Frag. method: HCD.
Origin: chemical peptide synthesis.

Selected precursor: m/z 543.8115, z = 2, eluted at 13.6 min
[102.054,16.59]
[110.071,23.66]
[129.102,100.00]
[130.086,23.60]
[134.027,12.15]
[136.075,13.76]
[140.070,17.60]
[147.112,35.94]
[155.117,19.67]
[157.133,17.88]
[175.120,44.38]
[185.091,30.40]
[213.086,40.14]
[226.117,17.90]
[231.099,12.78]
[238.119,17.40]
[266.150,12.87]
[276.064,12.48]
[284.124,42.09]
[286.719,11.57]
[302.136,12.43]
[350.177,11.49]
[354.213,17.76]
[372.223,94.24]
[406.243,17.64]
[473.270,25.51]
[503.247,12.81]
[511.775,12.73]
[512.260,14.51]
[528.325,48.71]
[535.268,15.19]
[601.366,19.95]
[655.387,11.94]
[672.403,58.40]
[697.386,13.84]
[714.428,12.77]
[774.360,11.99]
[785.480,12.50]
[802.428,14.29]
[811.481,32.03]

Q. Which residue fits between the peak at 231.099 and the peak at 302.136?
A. With a residue mass of 71.037, alanine (A) matches the gap of 71.037.

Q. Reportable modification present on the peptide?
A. No modification to report.

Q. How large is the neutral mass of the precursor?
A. Evaluating 2 × (m/z − 1.00728) gives 1085.608 Da.

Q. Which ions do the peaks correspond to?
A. 147.112 -> y1 +K; 372.223 -> y3 +PQ; 473.270 -> y4 +T; 601.366 -> y5 +K; 672.403 -> y6 +A; 785.480 -> y7 +L; 231.099 -> b2 +ET; 302.136 -> b3 +A; 129.102 -> y1-H2O; 130.086 -> y1-NH3; 354.213 -> y3-H2O; 655.387 -> y6-NH3; 213.086 -> b2-H2O; 284.124 -> b3-H2O; 697.386 -> b7-H2O; 102.054 -> a1; 226.117 -> int(PQ)

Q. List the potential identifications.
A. ETALAKTPQK (prob. 0.99)

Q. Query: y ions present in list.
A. y1, y3, y4, y5, y6 and y7.

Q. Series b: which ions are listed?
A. b2 and b3.

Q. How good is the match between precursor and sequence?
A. Theory gives m/z 543.8113; the error is then +0.3 ppm.

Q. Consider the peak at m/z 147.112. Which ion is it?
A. The signal at m/z 147.112 corresponds to y1, namely the last residue (K), charge 1+.